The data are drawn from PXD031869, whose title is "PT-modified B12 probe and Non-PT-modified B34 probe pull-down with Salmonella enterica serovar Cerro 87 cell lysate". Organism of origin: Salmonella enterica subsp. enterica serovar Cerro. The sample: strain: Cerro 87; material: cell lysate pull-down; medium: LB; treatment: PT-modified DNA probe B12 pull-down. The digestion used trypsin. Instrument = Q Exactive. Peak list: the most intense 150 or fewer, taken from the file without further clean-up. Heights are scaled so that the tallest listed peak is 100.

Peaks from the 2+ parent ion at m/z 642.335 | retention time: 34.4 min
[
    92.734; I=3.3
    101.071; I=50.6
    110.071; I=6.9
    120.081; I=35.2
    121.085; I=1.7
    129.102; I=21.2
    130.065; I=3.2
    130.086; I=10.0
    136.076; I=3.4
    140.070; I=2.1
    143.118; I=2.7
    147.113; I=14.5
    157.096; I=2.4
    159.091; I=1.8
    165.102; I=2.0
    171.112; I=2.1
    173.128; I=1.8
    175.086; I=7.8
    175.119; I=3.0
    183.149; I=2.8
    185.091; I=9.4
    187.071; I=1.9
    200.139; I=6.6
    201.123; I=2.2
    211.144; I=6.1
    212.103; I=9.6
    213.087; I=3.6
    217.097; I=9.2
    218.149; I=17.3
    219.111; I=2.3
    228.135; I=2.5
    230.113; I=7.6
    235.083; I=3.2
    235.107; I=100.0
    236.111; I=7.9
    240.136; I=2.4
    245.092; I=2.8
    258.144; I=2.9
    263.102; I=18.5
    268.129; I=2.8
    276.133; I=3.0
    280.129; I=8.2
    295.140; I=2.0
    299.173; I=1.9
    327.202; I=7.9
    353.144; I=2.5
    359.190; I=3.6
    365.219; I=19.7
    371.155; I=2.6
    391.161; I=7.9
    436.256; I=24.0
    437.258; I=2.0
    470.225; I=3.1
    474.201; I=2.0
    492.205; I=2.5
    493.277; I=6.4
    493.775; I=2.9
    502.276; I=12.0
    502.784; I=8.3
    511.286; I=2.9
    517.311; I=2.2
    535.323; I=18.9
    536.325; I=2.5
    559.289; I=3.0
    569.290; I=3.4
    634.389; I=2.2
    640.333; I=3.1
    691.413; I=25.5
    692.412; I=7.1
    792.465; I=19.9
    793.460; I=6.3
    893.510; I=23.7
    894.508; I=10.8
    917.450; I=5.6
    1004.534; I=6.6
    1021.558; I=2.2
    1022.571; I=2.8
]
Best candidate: DFQTTGVVAFAK
Probability correct: 99%
Chemical formula: C59H90N14O18 | Theoretical neutral mass: 1282.6558 Da | Share of listed intensity explained: 79% | Protein's organism: Salmonella enterica
Ions assigned: 101.071 immonium Q, 120.081 immonium F, 121.085 immonium F iso1, 129.102 y1-H2O, 130.086 y1-NH3, 143.118 internal-VA-CO, 147.113 y1, 157.096 internal-GV, 171.112 internal-VA, 200.139 y2-H2O, 201.123 y2-NH3, 212.103 internal-QT-H2O, 218.149 y2, 219.111 internal-AF, 230.113 internal-QT, 235.107 a2, 236.111 a2 iso1, 240.136 internal-TGV-H2O, 245.092 b2-H2O, 258.144 internal-TGV, 263.102 b2, 276.133 internal-FQ, 327.202 internal-GVVA, 359.190 internal-TTGV, 365.219 y3, 391.161 b3, 436.256 y4, 437.258 y4 iso1, 474.201 b4-H2O, 492.205 b4, 502.276 y10-H2O 2+, 511.286 y10 2+, 535.323 y5, 536.325 y5 iso1, 634.389 y6, 691.413 y7, 692.412 y7 iso1, 792.465 y8, 893.510 y9, 894.508 y9 iso1, 1004.534 y10-NH3, 1021.558 y10